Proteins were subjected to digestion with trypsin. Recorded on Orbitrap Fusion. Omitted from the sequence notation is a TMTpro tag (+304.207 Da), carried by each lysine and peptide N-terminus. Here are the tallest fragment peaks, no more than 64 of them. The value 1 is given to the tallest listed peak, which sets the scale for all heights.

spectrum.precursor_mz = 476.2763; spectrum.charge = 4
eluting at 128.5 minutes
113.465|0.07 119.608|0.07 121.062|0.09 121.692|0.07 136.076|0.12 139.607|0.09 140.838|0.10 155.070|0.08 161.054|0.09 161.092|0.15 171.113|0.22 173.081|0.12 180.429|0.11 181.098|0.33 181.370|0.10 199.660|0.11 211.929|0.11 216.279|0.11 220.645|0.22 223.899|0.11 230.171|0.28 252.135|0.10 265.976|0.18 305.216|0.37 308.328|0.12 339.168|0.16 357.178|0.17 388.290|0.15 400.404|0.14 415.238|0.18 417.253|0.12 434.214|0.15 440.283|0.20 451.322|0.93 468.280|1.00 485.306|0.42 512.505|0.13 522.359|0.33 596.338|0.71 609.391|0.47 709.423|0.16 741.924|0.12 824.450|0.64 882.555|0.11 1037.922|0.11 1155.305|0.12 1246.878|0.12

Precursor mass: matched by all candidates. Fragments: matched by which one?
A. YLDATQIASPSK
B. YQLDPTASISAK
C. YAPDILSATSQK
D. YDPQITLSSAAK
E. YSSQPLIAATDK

B fits best. For the b and y ions, the match counts are 2 for A, 7 for B, 2 for C, 3 for D and 2 for E.

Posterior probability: 99%
Peaks accounted for:
136.08	imm Y
305.22	tag ion
357.18	int. QLD
440.28	a1
451.32	y1
468.28	b1
522.36	y2
596.34	b2
609.39	y3
709.42	b3
824.45	b4